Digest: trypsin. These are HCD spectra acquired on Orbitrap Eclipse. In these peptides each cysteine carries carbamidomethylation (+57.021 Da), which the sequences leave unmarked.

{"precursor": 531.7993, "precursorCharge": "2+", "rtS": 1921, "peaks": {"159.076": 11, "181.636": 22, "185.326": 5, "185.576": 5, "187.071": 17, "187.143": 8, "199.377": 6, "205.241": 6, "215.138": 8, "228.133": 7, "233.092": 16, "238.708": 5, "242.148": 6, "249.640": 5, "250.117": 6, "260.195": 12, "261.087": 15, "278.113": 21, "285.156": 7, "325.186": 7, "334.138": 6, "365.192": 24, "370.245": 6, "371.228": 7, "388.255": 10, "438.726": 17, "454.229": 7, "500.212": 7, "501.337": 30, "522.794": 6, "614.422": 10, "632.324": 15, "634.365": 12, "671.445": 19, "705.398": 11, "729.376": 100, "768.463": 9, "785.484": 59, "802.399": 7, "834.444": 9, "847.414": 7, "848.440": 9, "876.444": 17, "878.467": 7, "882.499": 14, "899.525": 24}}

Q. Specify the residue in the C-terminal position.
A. Lysine (K).

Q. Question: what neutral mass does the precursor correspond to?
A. 1061.584 Da [(m/z − 1.00728) × 2].

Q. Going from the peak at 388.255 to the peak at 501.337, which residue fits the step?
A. The match is leucine or isoleucine (L/I): gap 113.082, residue mass 113.084.

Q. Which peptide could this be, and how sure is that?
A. YNNGLLQIK - 0.99

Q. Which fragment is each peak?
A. 250.117 a2; 260.195 y2; 261.087 b2-NH3; 278.113 b2; 285.156 int NGL; 370.245 y3-H2O; 371.228 y3-NH3; 388.255 y3; 501.337 y4; 522.794 prec-H2O++; 614.422 y5; 671.445 y6; 768.463 y7-NH3; 785.484 y7; 882.499 y8-NH3; 899.525 y8

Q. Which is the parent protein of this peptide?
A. Heat shock protein 42 (HSP42, Q12329), residues 328 to 336.

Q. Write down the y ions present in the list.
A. y2, y3, y4, y5, y6, y7 and y8.

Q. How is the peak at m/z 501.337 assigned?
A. The signal at m/z 501.337 corresponds to y4, namely the last 4 residues (LQIK), charge 1+.

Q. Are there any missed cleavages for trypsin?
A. Zero missed sites.